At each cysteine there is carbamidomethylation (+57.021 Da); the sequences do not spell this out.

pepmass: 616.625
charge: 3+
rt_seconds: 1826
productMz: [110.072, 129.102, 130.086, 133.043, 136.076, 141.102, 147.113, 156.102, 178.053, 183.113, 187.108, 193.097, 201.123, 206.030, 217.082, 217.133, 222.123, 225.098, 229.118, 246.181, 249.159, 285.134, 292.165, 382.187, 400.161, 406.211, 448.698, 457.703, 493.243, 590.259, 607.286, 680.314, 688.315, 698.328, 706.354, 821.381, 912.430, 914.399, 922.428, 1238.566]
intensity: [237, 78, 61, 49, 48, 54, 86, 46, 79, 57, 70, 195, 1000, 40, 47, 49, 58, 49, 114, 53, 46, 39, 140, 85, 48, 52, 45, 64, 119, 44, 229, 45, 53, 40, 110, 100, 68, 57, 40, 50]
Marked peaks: {"y1 +K": 147.113, "y2 +V": 246.181, "y3 +C": 406.211, "y4 +S": 493.243, "y5 +N": 607.286, "y6 +V": 706.354, "y7 +D": 821.381, "y8 +T": 922.428, "y12": 1238.566, "y13^2 +H": 688.315, "b2 +DL": 229.118, "y1-H2O": 129.102, "y1-NH3": 130.086, "y5-NH3": 590.259, "a2": 201.123, "int TD": 217.082, "int HS": 225.098, "int FH": 285.134, "int PFH": 382.187, "H immonium": 110.072, "C(cam) immonium": 133.043}
First choice: DLPFHSAGTTDVNSCVK
Confidence: 0.99
Mods: only the fixed ones
Bonds covered: 11 of 16

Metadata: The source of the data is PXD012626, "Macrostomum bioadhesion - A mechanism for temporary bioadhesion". The sample was sourced from Macrostomum lignano. Experimental condition: strain: DV1; material: adhesive footprints. Digestion: trypsin. Run on Q Exactive, fragmented with HCD.